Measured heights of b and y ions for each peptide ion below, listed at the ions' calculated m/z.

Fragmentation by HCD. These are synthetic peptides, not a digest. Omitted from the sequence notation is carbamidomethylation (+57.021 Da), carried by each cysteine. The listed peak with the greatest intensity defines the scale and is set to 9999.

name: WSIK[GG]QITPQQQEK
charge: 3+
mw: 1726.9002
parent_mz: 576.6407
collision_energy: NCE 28
peaks:
  147.113: 200  # y1
  274.119: 500  # b2
  315.174: 100  # b4^2
  379.196: 3000  # y6^2
  404.214: 200  # y3
  429.719: 900  # y7^2
  435.745: 200  # b6^2
  486.261: 1200  # y8^2
  532.273: 500  # y4
  629.341: 300  # b4
  660.331: 400  # y5
  671.360: 600  # y10^2
  726.883: 300  # b11^2
  727.902: 400  # y11^2
  757.384: 9999  # y6
  771.418: 400  # y12^2
  858.432: 1899  # y7
  870.483: 600  # b6
  971.516: 700  # y8
  1099.574: 200  # y9

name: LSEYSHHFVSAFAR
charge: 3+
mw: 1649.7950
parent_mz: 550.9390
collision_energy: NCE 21
peaks:
  201.123: 2413  # b2
  330.166: 345  # b3
  393.224: 172  # y3
  399.219: 172  # y7^2
  427.693: 517  # b7^2
  464.262: 345  # y4
  467.748: 690  # y8^2
  493.229: 172  # b4
  501.227: 1723  # b8^2
  536.278: 690  # y9^2
  579.794: 1723  # y10^2
  594.278: 345  # b10^2
  629.796: 172  # b11^2
  650.362: 1207  # y6
  661.325: 3794  # y11^2
  725.847: 8446  # y12^2
  769.363: 9999  # y13^2
  797.430: 517  # y7
  854.379: 345  # b7

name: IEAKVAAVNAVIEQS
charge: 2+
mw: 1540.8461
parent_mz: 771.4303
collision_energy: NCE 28
peaks:
  106.050: 200  # y1
  234.108: 4899  # y2
  243.134: 3100  # b2
  314.171: 400  # b3
  342.208: 300  # b7^2
  363.151: 2400  # y3
  442.266: 600  # b4
  448.764: 3200  # b9^2
  476.235: 1600  # y4
  484.282: 9999  # b10^2
  533.816: 4199  # b11^2
  541.334: 1400  # b5
  575.304: 400  # y5
  590.358: 1100  # b12^2
  612.372: 1600  # b6
  646.341: 200  # y6
  654.880: 300  # b13^2
  683.409: 1500  # b7
  760.384: 400  # y7
  782.477: 3000  # b8
  896.520: 1100  # b9
  967.557: 3899  # b10
  1066.625: 5800  # b11
  1179.710: 2700  # b12
  1299.727: 200  # y13
  1308.752: 1600  # b13

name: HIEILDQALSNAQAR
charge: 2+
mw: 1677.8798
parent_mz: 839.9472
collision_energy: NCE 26
peaks:
  251.150: 7856  # b2
  380.193: 4284  # b3
  493.277: 4284  # b4
  559.295: 1428  # y5
  606.361: 2142  # b5
  646.327: 2856  # y6
  721.388: 2142  # b6
  759.411: 2856  # y7
  830.448: 1428  # y8
  849.446: 1428  # b7
  958.506: 2856  # y9
  1033.568: 2142  # b9
  1073.533: 5000  # y10
  1186.617: 4284  # y11
  1299.702: 3571  # y12
  1428.744: 9999  # y13

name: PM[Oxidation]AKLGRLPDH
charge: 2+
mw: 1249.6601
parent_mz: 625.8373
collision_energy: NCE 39
peaks:
  156.077: 9999  # y1
  245.095: 5200  # b2
  271.104: 1200  # y2
  316.133: 1000  # b3
  368.156: 2500  # y3
  468.275: 800  # y8^2
  481.241: 500  # y4
  503.793: 300  # y9^2
  557.312: 2099  # b5
  694.363: 2800  # y6
  807.447: 3999  # y7
  935.542: 1700  # y8
  1006.579: 2800  # y9

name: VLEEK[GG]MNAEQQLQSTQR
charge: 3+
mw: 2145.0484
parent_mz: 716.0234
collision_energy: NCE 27
peaks:
  175.119: 900  # y1
  213.160: 4899  # b2
  303.178: 1100  # y2
  342.202: 900  # b3
  366.704: 500  # y6^2
  404.225: 1700  # y3
  471.245: 700  # b4
  491.257: 6801  # y4
  494.762: 800  # y8^2
  579.777: 800  # b9^2
  619.316: 9999  # y5
  643.806: 1100  # b10^2
  707.835: 1800  # b11^2
  713.383: 1000  # b5
  732.400: 8197  # y6
  838.413: 1999  # y13^2
  844.423: 1200  # b6
  860.458: 4399  # y7
  902.934: 1400  # y14^2
  958.466: 2300  # b7
  967.455: 3899  # y15^2
  988.517: 3899  # y8
  1023.997: 1500  # y16^2
  1029.503: 1000  # b8
  1117.560: 1700  # y9
  1158.546: 1500  # b9
  1188.597: 1200  # y10
  1302.640: 1600  # y11

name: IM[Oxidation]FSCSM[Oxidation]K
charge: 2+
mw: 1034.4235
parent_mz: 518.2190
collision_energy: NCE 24
peaks:
  147.113: 300  # y1
  261.127: 3601  # b2
  294.148: 200  # y2
  381.180: 300  # y3
  388.159: 100  # y6^2
  408.195: 600  # b3
  461.677: 2600  # y7^2
  495.227: 100  # b4
  541.211: 500  # y4
  628.243: 1899  # y5
  775.311: 9999  # y6
  922.347: 2500  # y7

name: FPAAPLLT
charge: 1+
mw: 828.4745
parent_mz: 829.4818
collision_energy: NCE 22
peaks:
  233.150: 300  # y2
  245.128: 300  # b2
  316.166: 400  # b3
  387.203: 3200  # b4
  443.286: 9999  # y4
  484.255: 400  # b5
  514.324: 1700  # y5
  585.361: 200  # y6
  597.340: 2600  # b6
  682.413: 1899  # y7
  710.424: 8900  # b7

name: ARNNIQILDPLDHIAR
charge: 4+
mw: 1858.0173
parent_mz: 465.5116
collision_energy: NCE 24
peaks:
  175.119: 200  # y1
  228.146: 100  # b2
  228.619: 500  # b4^2
  246.156: 300  # y2
  274.492: 200  # y7^3
  285.161: 1700  # b5^2
  349.191: 1899  # b6^2
  350.529: 200  # y9^3
  359.240: 200  # y3
  388.224: 400  # y10^3
  405.733: 800  # b7^2
  411.235: 9999  # y7^2
  430.910: 200  # y11^3
  456.231: 8300  # b4
  462.275: 200  # b8^2
  468.749: 5297  # y8^2
  496.299: 800  # y4
  525.291: 6201  # y9^2
  569.315: 3401  # b5
  581.833: 7699  # y10^2
  611.326: 1000  # y5
  645.862: 3300  # y11^2
  697.374: 3100  # b6
  702.404: 100  # y12^2
  724.410: 300  # y6
  810.458: 900  # b7
  821.463: 2900  # y7
  936.490: 1200  # y8
  1049.574: 700  # y9

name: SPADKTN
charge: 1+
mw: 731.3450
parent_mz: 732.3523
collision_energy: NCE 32
peaks:
  185.092: 3798  # b2
  256.129: 2800  # b3
  362.203: 3899  # y3
  371.156: 9999  # b4
  477.230: 2400  # y4
  499.251: 7001  # b5
  600.299: 8500  # b6

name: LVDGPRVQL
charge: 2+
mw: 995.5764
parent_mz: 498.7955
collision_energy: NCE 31
peaks:
  132.102: 300  # y1
  213.160: 1700  # b2
  328.187: 300  # b3
  612.383: 900  # y5
  638.362: 200  # b6
  669.404: 7402  # y6
  737.430: 200  # b7
  784.431: 9999  # y7
  865.489: 400  # b8
  883.500: 1500  # y8

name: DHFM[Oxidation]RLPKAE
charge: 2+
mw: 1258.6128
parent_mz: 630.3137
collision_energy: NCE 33
peaks:
  148.060: 1500  # y1
  219.098: 1100  # y2
  253.093: 9999  # b2
  347.193: 600  # y3
  352.153: 400  # b5^2
  400.162: 1999  # b3
  408.695: 1100  # b6^2
  444.245: 2099  # y4
  457.221: 300  # b7^2
  504.271: 300  # y8^2
  521.269: 2300  # b8^2
  547.197: 200  # b4
  556.787: 1700  # b9^2
  572.800: 2500  # y9^2
  703.298: 700  # b5
  713.430: 700  # y6
  816.382: 1200  # b6
  860.466: 800  # y7
  1007.534: 1500  # y8